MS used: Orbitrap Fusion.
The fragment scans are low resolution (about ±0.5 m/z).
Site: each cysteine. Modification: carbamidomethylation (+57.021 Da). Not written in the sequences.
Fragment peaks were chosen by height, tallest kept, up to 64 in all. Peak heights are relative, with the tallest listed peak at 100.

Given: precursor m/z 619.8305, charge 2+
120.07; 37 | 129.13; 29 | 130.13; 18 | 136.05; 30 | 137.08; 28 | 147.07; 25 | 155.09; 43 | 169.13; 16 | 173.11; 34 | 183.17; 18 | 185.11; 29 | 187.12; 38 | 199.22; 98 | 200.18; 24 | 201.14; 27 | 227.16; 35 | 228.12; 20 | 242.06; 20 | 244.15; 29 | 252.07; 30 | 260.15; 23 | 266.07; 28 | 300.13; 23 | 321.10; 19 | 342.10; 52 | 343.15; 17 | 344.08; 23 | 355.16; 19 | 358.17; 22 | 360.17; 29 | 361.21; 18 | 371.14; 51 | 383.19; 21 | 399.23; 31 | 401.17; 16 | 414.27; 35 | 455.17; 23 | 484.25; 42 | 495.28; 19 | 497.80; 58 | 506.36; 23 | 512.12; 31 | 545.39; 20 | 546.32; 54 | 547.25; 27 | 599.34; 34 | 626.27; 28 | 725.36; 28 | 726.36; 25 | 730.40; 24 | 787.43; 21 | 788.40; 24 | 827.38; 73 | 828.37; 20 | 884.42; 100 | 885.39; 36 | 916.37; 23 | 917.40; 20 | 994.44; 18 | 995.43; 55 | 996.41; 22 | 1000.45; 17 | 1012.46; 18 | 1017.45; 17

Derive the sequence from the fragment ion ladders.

The precursor ion at m/z 619.8305 carries charge 2+, so its neutral mass is 1237.646 Da.

y series read C-terminus first; origin at water plus a proton (19.018):
y ion 155.09: +136.07 = an open gap
y ion 371.14: +216.05 = a gap (could be D + T, or E + S, in either order)
y ion 484.25: +113.11 = L/I
y ion 599.34: +115.09 = D
y ion 730.40: +131.06 = M
y ion 827.38: +96.98 = P
y ion 884.42: +57.04 = G
y ion 1012.46: +128.04 = K/Q
Beyond the last y ion, up to the whole peptide (MH+): 226.19 = a gap (could be E + P, or L/I + L/I, in either order)

Here is the b series, read from the N-terminus and starting from a proton (1.007):
b2 227.16: +226.15 = a gap (could be E + P, or L/I + L/I, in either order)
b3 355.16: +128.00 = K/Q

These steps get as far as [226.15](K/Q)GPMDL[216.05][136.07], leaving the gaps open. Each L may be isoleucine.

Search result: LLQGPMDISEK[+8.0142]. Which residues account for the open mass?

LL accounts for the 226.15 gap (calc. 226.168).
SE accounts for the 216.05 gap (calc. 216.075).
K[+8.0142] accounts for the 136.07 gap (calc. 136.109).
The peptide's calculated mass is 1237.647 Da.

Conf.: confident
Matched peaks: 884.42 = y8, 199.22 = a2, 827.38 = y7, 371.14 = y3, 155.09 = y1, 484.25 = y4, 885.39 = y8 M+1, 414.27 = y7++, 227.16 = b2, 599.34 = y5, 730.40 = y6, 300.13 = y5++, 828.37 = y7 M+1, 355.16 = b3, 1012.46 = y9, 994.44 = y9-H2O